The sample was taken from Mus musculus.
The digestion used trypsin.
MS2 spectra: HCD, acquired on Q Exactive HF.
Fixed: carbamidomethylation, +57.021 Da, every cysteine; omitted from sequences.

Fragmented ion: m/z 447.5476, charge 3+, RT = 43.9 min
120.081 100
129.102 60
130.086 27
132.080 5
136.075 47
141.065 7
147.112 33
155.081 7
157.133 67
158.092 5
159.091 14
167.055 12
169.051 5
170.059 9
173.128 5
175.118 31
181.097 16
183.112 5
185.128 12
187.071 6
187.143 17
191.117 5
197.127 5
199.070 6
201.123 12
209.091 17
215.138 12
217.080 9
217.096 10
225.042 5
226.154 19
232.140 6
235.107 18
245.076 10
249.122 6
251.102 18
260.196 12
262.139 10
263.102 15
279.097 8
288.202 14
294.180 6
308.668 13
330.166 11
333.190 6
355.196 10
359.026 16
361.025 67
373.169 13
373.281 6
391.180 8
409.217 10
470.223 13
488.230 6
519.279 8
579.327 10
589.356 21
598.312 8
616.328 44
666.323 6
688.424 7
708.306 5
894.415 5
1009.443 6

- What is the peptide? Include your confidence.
  - ALFDYDPKEDK - 0.99

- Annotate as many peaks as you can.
  - 120.081: Imm-F
- 129.102: y1-H2O
- 130.086: y1-NH3
- 136.075: Imm-Y
- 147.112: y1
- 157.133: a2
- 185.128: b2
- 262.139: y2
- 308.668: y5++
- 355.196: int(PKE)
- 373.169: y3-H2O
- 391.180: y3
- 470.223: int(DPKE)
- 519.279: y4
- 598.312: y5-H2O
- 616.328: y5
- 894.415: y7
- 1009.443: y8

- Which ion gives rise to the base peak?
  m/z 120.081: Imm-F, the immonium ion of phenylalanine.